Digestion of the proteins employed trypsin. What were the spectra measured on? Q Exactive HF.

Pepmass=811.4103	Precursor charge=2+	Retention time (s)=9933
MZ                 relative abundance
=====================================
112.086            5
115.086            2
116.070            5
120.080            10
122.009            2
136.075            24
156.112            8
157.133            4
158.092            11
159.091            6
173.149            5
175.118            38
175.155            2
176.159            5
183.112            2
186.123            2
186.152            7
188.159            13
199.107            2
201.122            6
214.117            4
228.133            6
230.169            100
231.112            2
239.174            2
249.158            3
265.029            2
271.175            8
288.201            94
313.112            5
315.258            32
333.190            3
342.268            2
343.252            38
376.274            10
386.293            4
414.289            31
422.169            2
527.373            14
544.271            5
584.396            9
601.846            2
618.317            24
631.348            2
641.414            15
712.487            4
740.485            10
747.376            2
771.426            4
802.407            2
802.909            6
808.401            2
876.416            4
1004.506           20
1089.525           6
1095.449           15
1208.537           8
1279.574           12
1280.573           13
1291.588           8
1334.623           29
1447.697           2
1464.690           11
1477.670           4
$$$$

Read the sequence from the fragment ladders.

Precursor record: m/z 811.4103 | charge 2+ | neutral mass 1620.806 Da.

y series (read from the C-terminus; start 19.018, water plus a proton):
y1 175.118: +156.100 = R
y2 288.201: +113.083 = L/I
y(n) 618.317: +330.116 = a stretch that the mass alone does not identify
y(n) 1095.449: +477.132 = a stretch that the mass alone does not identify
y(n) 1208.537: +113.088 = L/I
y(n) 1279.574: +71.037 = A
Last y -> MH+ (whole peptide): 342.24 = L/I with the terminal +229.16

The b-ion series, read from the N-terminus, with a start of 1.007 (one proton):
b1 343.252: +342.245 = L/I with the terminal +229.16
b2 414.289: +71.037 = A
b3 527.373: +113.084 = L/I
b4 584.396: +57.023 = G
b5 641.414: +57.018 = G
b6 740.485: +99.071 = V
b8 1004.506: +264.021 = a gap (could be C(+45.99) + D, in either order)
b(n) 1334.623: +330.117 = a stretch that the mass alone does not identify
b(n) 1447.697: +113.074 = L/I
MH+ minus water minus the last b ion: 156.11 = R

The steps fix [TMT6plex]-LALGGV<264.021><330.117>LR, where a mass stands for residues that they leave open. L is written for L/I.

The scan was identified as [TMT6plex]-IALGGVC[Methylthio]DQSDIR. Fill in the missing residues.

C[Methylthio]D accounts for the 264.021 gap (calc. 264.024).
QSD accounts for the 330.117 gap (calc. 330.118).
Peptide mass: 1620.817 Da (calculated).

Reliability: confident
Matched peaks: intact tag 230.169 | y2 288.201 | b1 343.252 | y1 175.118 | a1 315.258 | b2 414.289 | b11 1334.623 | y5 618.317 | b8 1004.506 | y10 1095.449 | b5 641.414 | b3 527.373 | y12 isotope 1280.573 | y12 1279.574 | y1-NH3 158.092 | b6 740.485 | b4 584.396 | y2-NH3 271.175 | y11 1208.537 | internal-LGG 228.133 | imm(R-NH3) 112.086 | a2 386.293 | a6 712.487 | internal-GGV 214.117 | parent-H2O++ 802.407 | b12 1447.697 | internal-C[Methylthio]D 265.029